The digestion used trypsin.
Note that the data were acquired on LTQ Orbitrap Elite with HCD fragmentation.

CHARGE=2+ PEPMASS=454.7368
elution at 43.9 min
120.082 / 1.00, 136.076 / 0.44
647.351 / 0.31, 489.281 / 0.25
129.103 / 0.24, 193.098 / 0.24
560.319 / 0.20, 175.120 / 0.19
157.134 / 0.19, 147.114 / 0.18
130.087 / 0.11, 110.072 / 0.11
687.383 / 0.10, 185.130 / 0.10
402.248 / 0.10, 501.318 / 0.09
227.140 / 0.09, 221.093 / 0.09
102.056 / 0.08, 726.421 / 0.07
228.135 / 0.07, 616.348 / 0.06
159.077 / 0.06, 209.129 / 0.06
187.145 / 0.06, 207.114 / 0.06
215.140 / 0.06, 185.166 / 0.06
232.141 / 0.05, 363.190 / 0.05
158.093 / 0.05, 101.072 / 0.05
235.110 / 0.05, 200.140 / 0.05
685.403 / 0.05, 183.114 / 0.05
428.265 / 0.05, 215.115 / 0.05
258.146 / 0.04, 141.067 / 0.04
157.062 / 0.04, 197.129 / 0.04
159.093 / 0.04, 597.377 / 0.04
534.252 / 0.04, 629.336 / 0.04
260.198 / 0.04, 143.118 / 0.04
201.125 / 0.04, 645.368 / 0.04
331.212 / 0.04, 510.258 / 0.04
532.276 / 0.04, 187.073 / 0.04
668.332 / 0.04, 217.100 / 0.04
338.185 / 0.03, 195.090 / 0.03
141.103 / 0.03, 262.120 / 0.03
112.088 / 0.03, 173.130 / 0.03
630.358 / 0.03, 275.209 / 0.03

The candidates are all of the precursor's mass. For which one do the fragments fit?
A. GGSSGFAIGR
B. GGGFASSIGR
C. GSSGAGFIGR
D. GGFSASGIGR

D, which is GGFSASGIGR. Series b and y, matched ions: 2 for A, 2 for B, 2 for C and 7 for D.

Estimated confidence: 99%
Ion assignments:
mz,ion
112.088,immonium R-NH3
120.082,immonium F
158.093,y1-NH3
175.120,y1
215.115,y2-NH3
228.135,int(GIG)
232.141,y2
258.146,int(SGI)
262.120,b3
402.248,y4
489.281,y5
560.319,y6
629.336,y7-H2O
647.351,y7